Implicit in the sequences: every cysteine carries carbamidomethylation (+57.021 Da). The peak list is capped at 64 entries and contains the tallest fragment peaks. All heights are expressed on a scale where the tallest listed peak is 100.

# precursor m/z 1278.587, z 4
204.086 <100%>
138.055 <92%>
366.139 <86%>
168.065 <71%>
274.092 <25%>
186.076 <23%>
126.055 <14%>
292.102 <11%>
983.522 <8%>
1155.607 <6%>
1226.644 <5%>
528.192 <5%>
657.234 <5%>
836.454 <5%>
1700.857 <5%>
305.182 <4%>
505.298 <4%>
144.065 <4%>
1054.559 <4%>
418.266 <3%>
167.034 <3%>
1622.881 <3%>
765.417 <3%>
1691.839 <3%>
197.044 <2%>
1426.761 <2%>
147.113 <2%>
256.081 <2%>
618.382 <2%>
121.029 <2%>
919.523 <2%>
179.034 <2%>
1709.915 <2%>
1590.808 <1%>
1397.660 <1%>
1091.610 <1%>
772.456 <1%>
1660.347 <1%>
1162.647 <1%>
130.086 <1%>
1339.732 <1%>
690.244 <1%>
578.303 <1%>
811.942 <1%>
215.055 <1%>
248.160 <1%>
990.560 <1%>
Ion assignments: nothing assigned
First choice: no reliable match
Measured neutral mass: 5110.319 Da

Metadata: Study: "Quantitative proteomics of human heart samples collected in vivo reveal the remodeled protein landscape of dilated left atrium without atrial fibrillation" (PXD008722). Sample organism: Homo sapiens. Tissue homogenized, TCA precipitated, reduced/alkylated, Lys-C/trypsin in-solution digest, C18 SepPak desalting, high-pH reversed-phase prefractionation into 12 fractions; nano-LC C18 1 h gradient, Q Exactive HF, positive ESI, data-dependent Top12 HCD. Recorded for this sample: material: right atrium biopsy; clinical group: mitral valve regurgitation; fraction: 6. Digestion was done with trypsin. Peptide fragmentation: HCD.